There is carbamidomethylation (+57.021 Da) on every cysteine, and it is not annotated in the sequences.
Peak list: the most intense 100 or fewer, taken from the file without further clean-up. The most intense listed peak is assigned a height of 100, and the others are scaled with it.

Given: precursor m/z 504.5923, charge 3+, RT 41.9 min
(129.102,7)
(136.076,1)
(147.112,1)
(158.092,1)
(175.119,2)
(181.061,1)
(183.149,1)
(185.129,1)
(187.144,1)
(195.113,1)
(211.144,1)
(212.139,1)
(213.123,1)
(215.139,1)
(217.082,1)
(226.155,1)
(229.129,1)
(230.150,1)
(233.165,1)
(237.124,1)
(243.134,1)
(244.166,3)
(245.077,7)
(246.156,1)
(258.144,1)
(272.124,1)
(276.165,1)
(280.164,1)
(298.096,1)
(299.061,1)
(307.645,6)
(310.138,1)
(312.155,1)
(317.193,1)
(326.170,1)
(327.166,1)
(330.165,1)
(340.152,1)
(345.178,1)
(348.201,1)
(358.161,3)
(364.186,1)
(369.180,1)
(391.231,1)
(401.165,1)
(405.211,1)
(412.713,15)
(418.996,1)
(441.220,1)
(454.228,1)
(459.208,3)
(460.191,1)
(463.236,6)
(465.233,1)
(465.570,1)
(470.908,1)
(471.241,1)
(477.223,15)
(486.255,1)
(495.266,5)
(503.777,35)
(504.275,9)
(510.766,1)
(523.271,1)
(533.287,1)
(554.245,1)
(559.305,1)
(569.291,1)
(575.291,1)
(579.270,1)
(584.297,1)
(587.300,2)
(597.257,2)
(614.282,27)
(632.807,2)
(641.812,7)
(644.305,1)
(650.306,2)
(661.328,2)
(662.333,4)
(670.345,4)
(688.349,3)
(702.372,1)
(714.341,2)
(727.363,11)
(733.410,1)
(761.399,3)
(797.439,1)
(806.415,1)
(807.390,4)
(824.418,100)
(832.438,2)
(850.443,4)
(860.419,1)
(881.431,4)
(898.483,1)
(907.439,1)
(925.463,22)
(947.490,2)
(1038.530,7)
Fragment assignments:
175.119	y1
246.156	y2
317.193	y3
477.223	y4
614.282	y5
307.645	y5 2+
727.363	y6
364.186	y6 2+
824.418	y7
412.713	y7 2+
925.463	y8
463.236	y8 2+
584.297	y10 2+
641.812	y11 2+
470.908	y12 3+
230.150	b2
345.178	b3
587.300	b5
688.349	b6
898.483	b8
158.092	y1-NH3
229.129	y2-NH3
460.191	y4-NH3
597.257	y5-NH3
807.390	y7-NH3
454.228	y8-H2O 2+
510.766	y9-H2O 2+
575.291	y10-H2O 2+
632.807	y11-H2O 2+
212.139	b2-H2O
213.123	b2-NH3
327.166	b3-H2O
569.291	b5-H2O
670.345	b6-H2O
559.305	a5
183.149	int. PL-CO
187.144	int. LT-CO
211.144	int. PL
215.139	int. LT
217.082	int. DE-CO
243.134	int. EL
245.077	int. DE
298.096	int. HC
340.152	int. DEL-H2O
348.201	int. PLH
358.161	int. DEL
459.208	int. DELT
486.255	int. KDEL
579.270	int. PLHCA
650.306	int. PLHCAA
471.241	y12 3+ isotope
Top hit: TKDELTPLHCAAR (99%)
PTMs: only the fixed ones | Monoisotopic mass: 1510.7562 Da | Share of listed intensity explained: 71% | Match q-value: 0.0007

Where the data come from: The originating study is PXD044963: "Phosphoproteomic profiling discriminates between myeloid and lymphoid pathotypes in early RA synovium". The biological source of the sample is Homo sapiens. Sample details: material: synovial tissue biopsy; clinical group: rheumatoid arthritis, myeloid pathotype; treatment: none (treatment-naive); extract: total proteome. The peptides come from proteins digested with trypsin. Which instrument? Q Exactive.